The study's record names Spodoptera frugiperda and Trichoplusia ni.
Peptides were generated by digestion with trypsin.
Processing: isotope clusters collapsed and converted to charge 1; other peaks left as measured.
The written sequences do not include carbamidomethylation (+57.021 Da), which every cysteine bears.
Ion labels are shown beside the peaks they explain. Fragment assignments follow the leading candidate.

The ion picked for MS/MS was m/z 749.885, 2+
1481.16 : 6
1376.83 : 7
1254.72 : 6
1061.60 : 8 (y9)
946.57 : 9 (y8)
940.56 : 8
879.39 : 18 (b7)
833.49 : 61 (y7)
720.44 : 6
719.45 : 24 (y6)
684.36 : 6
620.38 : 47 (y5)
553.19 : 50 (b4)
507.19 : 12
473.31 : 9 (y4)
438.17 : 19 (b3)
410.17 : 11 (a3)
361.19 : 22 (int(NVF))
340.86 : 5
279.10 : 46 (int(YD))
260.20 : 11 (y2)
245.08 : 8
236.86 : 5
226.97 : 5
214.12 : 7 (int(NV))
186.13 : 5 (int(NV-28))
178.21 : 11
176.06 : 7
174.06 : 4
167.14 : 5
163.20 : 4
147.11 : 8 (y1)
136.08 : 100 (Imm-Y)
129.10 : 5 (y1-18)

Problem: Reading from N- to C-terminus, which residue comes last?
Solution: That is lysine (K).

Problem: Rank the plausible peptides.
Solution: (pyro)-QYYDLNVFNVIK
ID confidence: secure
Next best: none in contention

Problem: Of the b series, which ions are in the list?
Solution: b3, b4 and b7.

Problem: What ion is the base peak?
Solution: mz=136.08; ion=Imm-Y; description=the immonium ion of tyrosine

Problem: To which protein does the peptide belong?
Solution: Sepiapterin reductase (LOC113497302, A0A7E5VW86, Trichoplusia ni), residues 129 to 140.

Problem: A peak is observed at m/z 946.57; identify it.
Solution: The peak at m/z 946.57 is assigned to y8, which represents the last 8 residues (LNVFNVIK), charge 1+.